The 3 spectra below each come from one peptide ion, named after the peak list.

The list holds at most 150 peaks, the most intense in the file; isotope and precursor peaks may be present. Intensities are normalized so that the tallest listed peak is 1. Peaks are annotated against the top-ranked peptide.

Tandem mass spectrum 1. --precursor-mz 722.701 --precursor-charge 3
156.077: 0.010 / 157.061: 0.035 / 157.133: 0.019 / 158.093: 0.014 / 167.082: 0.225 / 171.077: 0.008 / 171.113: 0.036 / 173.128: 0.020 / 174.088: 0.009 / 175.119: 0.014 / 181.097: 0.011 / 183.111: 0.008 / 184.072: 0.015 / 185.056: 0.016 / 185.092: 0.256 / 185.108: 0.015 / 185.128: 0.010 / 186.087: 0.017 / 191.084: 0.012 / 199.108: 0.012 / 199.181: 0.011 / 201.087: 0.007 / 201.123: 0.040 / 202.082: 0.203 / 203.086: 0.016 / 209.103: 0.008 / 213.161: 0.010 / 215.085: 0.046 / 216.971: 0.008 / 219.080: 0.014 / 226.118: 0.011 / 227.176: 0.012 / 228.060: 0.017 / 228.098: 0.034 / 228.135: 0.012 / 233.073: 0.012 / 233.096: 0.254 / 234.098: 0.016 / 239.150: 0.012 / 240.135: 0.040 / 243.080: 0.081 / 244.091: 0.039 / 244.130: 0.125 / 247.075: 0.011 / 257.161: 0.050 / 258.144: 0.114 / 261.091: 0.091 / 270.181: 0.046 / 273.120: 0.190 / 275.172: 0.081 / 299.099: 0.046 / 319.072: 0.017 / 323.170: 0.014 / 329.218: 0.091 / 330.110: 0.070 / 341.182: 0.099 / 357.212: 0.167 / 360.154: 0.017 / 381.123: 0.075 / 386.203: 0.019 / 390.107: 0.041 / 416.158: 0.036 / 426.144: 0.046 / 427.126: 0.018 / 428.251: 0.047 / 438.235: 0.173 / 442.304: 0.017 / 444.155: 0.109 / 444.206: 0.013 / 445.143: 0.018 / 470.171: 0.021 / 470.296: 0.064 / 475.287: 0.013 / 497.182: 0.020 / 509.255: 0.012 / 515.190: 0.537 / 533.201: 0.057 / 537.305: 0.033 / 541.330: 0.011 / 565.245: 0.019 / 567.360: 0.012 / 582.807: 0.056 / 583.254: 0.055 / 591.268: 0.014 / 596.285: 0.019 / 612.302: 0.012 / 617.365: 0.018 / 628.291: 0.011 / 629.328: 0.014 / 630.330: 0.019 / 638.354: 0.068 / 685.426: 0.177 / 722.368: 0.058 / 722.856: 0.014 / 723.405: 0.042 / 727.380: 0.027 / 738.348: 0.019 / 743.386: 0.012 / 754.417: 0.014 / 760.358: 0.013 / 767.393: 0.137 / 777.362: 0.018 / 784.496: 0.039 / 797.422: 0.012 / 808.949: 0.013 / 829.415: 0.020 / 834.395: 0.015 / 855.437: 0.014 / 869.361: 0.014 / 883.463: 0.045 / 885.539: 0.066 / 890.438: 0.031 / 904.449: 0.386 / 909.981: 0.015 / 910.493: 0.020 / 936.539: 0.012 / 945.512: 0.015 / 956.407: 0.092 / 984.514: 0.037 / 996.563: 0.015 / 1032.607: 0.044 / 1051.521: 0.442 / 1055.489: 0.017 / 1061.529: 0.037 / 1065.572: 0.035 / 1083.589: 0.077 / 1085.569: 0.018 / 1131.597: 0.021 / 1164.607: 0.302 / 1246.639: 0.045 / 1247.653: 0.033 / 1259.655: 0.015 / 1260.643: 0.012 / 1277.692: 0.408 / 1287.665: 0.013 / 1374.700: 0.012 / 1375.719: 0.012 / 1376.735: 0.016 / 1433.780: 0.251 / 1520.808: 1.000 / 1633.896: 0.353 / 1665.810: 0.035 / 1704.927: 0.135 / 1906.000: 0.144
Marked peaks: {"1520.808": "y13", "515.190": "b5-H2O", "1051.521": "y8", "1277.692": "y10", "904.449": "y7", "1633.896": "y14", "1164.607": "y9", "233.096": "a2", "1433.780": "y12", "202.082": "int. SN", "273.120": "int. SNA", "438.235": "y3", "357.212": "int. ISGV", "1906.000": "y17", "767.393": "y6", "1704.927": "y15", "244.130": "int. SGV", "258.144": "y2-NH3", "444.155": "b4-H2O", "261.091": "b2", "243.080": "b2-H2O", "275.172": "y2", "330.110": "b3-H2O", "638.354": "y5", "533.201": "b5", "582.807": "y9²⁺", "257.161": "y2-H2O", "270.181": "int. GVI", "201.123": "int. IS", "537.305": "y4", "173.128": "int. IS-CO", "386.203": "int. SNAI", "157.133": "int. AI-CO", "445.143": "b4-NH3", "186.087": "int. NA", "203.086": "int. SN 13C", "234.098": "a2 13C", "909.981": "y16²⁺", "184.072": "int. SN-H2O", "158.093": "int. NA-CO", "219.080": "int. MS", "808.949": "y14-NH3²⁺", "191.084": "int. MS-CO", "227.176": "int. IL", "226.118": "int. SGV-H2O", "199.181": "int. IL-CO", "185.128": "int. AI", "213.161": "int. VI", "174.088": "int. SN-CO", "183.111": "int. IS-H2O"}
Proposed peptide: EMSNAISGVILFHETVYQK
ID confidence: confident, 99%
Intensity explained: 67% | Taxon: Nematostella vectensis

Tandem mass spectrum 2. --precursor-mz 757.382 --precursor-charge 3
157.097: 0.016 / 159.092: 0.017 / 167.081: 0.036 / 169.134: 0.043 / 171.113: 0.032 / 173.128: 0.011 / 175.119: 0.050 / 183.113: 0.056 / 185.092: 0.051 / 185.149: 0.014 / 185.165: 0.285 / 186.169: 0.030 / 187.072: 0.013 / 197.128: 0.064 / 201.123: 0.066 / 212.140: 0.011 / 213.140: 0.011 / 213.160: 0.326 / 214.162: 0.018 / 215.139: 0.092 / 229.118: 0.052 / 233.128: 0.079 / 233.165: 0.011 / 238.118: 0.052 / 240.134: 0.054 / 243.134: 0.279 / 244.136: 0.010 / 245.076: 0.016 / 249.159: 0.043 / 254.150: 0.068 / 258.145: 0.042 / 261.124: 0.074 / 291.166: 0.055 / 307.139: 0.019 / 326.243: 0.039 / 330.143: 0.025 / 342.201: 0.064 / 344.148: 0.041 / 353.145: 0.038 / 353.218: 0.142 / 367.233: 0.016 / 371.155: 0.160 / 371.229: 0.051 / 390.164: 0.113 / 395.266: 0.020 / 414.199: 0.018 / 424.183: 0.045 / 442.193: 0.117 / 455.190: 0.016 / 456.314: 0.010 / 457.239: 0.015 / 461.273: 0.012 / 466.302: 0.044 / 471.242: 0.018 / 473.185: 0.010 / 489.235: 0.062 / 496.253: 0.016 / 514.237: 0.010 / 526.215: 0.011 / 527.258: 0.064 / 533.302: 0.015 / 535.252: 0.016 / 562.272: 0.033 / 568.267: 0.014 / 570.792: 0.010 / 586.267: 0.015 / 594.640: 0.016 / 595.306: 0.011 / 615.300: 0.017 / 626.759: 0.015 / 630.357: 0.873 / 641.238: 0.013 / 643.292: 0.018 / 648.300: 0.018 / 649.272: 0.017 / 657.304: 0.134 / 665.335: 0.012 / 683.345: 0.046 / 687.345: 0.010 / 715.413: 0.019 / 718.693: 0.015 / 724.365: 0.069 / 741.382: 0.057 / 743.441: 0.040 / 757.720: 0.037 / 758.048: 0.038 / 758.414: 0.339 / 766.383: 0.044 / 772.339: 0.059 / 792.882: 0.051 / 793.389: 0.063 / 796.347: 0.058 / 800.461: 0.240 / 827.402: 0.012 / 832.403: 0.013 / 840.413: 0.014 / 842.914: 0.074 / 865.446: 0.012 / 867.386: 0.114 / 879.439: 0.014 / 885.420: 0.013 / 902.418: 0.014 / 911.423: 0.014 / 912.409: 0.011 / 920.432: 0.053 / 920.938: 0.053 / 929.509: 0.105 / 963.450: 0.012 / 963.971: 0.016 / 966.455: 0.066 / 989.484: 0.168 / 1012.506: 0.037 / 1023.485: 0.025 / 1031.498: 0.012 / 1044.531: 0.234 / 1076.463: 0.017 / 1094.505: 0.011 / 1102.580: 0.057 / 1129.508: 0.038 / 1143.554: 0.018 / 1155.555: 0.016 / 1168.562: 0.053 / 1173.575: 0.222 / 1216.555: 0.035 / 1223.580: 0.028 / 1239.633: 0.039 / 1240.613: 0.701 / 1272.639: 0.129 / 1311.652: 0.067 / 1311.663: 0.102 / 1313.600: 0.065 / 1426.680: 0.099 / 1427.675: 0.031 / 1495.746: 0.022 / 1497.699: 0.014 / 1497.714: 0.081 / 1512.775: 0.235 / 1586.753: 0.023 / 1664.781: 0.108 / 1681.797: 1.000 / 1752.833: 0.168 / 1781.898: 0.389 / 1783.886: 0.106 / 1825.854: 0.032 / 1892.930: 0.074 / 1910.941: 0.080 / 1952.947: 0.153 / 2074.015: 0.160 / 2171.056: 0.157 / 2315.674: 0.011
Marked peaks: {"1781.898": "y18", "989.484": "y10", "2074.015": "y20", "2171.056": "y21", "1910.941": "y19", "1892.930": "y19-H2O", "197.128": "b2", "489.235": "b4", "1102.580": "y11", "291.166": "y3", "1168.562": "b11", "169.134": "a2", "1239.633": "y12", "461.273": "y5", "1031.498": "b10"}
Proposed peptide: VPYEPTSASVHIGQDEVAVGSK
ID confidence: fairly confident, 90%
Intensity explained: 13% | Taxon: Nematostella vectensis

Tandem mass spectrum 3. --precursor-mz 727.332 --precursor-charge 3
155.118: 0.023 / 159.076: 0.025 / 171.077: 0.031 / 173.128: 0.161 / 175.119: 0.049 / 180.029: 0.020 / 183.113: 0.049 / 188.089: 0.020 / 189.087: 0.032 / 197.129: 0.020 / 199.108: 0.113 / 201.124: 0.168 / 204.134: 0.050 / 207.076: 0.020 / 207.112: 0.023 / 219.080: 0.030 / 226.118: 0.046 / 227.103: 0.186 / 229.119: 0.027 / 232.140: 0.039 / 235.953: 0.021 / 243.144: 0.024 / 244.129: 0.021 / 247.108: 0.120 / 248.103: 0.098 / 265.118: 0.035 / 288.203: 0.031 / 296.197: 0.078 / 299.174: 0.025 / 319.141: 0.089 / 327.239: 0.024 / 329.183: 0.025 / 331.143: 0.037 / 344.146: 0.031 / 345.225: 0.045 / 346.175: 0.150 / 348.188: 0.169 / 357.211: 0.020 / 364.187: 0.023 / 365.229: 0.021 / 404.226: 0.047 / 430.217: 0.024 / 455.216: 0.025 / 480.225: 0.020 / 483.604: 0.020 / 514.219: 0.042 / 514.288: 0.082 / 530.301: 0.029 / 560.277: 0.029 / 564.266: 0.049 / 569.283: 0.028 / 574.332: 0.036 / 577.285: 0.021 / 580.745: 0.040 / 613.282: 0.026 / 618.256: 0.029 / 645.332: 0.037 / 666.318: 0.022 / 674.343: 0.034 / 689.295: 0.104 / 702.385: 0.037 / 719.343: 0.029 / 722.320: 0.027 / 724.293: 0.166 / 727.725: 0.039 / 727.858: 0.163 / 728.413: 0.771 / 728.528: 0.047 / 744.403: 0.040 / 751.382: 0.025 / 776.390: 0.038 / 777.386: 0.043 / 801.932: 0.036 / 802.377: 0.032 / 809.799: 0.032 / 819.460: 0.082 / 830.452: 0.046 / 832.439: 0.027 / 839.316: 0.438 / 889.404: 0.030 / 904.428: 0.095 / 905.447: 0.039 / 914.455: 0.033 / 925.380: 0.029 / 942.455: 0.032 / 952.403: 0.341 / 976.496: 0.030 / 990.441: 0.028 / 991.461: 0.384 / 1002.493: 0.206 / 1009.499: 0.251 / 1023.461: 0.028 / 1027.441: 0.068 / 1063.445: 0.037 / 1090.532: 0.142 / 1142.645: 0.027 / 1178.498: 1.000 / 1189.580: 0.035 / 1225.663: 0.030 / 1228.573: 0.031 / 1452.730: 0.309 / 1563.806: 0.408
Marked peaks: {"1178.498": "y11", "839.316": "y8", "952.403": "y9", "1002.493": "b9", "348.188": "y4", "201.124": "b2", "724.293": "y7", "173.128": "a2", "296.197": "b3-H2O", "204.134": "y2", "564.266": "y6", "183.113": "b2-H2O", "580.745": "y11-H2O²⁺", "1063.445": "y10-H2O", "1228.573": "b11", "925.380": "y17-NH3²⁺", "990.441": "y18²⁺", "299.174": "int. IAN", "455.216": "int. PELD"}
Proposed peptide: LSIANKDMEPELDC[+57.0215]TDGSGK
ID confidence: fairly confident, 90%
Intensity explained: 36% | Taxon: Nematostella vectensis

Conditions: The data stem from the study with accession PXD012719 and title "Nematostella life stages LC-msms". Origin (species): Nematostella vectensis. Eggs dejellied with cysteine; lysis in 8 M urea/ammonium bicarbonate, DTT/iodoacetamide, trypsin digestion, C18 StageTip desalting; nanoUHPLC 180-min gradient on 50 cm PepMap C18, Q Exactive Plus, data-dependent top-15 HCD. Digested with trypsin. The software merged each recognised isotope cluster into one peak at charge 1.